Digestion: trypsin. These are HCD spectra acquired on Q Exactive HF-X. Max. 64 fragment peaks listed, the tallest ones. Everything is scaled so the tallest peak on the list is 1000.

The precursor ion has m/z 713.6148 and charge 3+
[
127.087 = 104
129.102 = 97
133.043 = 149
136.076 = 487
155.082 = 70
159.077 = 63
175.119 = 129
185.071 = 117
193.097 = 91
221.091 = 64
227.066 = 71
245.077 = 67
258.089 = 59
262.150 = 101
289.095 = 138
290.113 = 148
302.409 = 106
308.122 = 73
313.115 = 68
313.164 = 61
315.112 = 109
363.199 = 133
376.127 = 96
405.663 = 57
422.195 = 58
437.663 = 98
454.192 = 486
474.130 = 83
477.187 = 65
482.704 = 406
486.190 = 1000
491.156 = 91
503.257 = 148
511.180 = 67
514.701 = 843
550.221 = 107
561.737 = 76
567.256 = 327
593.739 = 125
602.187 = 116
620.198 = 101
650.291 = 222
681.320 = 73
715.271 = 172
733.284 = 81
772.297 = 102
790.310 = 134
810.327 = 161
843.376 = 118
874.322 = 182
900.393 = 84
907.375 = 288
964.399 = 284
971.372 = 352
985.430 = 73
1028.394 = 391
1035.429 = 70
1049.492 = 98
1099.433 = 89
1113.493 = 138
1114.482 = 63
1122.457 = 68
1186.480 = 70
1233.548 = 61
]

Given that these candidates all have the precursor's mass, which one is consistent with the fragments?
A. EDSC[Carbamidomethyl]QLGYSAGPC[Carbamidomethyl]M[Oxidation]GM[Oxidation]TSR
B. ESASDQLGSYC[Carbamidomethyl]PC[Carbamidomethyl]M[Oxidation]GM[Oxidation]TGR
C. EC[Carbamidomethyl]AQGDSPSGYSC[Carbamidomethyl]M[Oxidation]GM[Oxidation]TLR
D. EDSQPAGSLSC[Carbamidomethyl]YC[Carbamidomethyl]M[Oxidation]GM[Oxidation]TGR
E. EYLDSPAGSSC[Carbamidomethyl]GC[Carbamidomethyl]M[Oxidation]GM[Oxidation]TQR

A, namely EDSC[Carbamidomethyl]QLGYSAGPC[Carbamidomethyl]M[Oxidation]GM[Oxidation]TSR.

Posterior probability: 0.99
Assigned peaks: int(GP-CO) 127.09, immonium C(cam) 133.04, immonium Y 136.08, int(GP) 155.08, int(SA) 159.08, y1 175.12, int(GY-CO) 193.10, int(GY) 221.09, b2-H2O 227.07, b2 245.08, int(PC[Carbamidomethyl]) 258.09, y2 262.15, int(C[Carbamidomethyl]Q) 289.10, int(GYS-H2O) 290.11, int(GYS) 308.12, int(GPC[Carbamidomethyl]) 315.11, y3 363.20, int(SC[Carbamidomethyl]Q) 376.13, y7-CH4SO^2+ 405.66, y7^2+ 437.66, y8-CH4SO^2+ 454.19, b4-H2O 474.13, y8-H2O^2+ 477.19, y9-CH4SO^2+ 482.70, y8^2+ 486.19, int(DSC[Carbamidomethyl]Q) 491.16, y5-CH4SO 503.26, y9^2+ 514.70, y10^2+ 550.22, y11-CH4SO^2+ 561.74, y5 567.26, y11^2+ 593.74, b5-H2O 602.19, b5 620.20, y6-CH4SO 650.29, b6-H2O 715.27, b6 733.28, b7-H2O 772.30, b7 790.31, y7-CH4SO 810.33, y7 874.32, y8-CH4SO 907.38, y9-CH4SO 964.40, y8 971.37, y9 1028.39, y10-CH4SO 1035.43, y10 1099.43